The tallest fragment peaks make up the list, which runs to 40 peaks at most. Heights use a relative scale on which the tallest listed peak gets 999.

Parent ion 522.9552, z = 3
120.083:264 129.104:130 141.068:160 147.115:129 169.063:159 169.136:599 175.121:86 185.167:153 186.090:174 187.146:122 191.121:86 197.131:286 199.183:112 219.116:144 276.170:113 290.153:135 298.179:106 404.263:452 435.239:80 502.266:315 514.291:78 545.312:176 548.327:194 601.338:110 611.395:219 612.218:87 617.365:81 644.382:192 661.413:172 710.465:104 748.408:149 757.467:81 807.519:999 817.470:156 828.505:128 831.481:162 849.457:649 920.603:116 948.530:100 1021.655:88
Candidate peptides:
1. ANGGDMTLPVTHLLK (prob. 0.99)
PTMs: none
Molecular formula: C68H115N19O21S
Precursor error: +12.9 ppm
Explained intensity: 43%
Bonds covered: 9 of 14
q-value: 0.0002
From protein: Cyclic di-AMP binding protein CbpA (cbpA, A0AAW9JZP9)
Order not fixed by the main ion series: G3-M6, T11-H12
Ions assigned:
120.083 264 unknown
129.104 130 y1-18
141.068 160 unknown
147.115 129 y1
169.063 159 b2-17
169.136 599 unknown
175.121 86 unknown
185.167 153 unknown
186.090 174 b2
187.146 122 y3^2
191.121 86 unknown
197.131 286 unknown
199.183 112 unknown
219.116 144 unknown
276.170 113 unknown
290.153 135 unknown
298.179 106 internal-PVT
404.263 452 y7^2
435.239 80 internal-PVTH
502.266 315 unknown
514.291 78 unknown
545.312 176 unknown
548.327 194 internal-PVTHL
601.338 110 unknown
611.395 219 y5
612.218 87 unknown
617.365 81 unknown
644.382 192 unknown
661.413 172 internal-PVTHLL
710.465 104 y6
748.408 149 y14^2
757.467 81 unknown
807.519 999 y7
817.470 156 unknown
828.505 128 unknown
831.481 162 unknown
849.457 649 unknown
920.603 116 y8
948.530 100 unknown
1021.655 88 y9
Further peaks fit a co-eluting peptide: FAALVVVGDR (2+), giving y1 175.121, b2 219.116, b3 290.153, y5 545.312, y6 644.382, b8 757.467, y8 828.505

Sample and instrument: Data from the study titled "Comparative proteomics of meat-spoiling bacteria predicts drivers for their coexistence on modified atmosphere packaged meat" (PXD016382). Experimental condition: material: bacterial cells; medium: meat simulation medium; time: exponential growth phase. Enzymatic digestion was performed using trypsin. Acquisition: HCD on Q Exactive HF-X.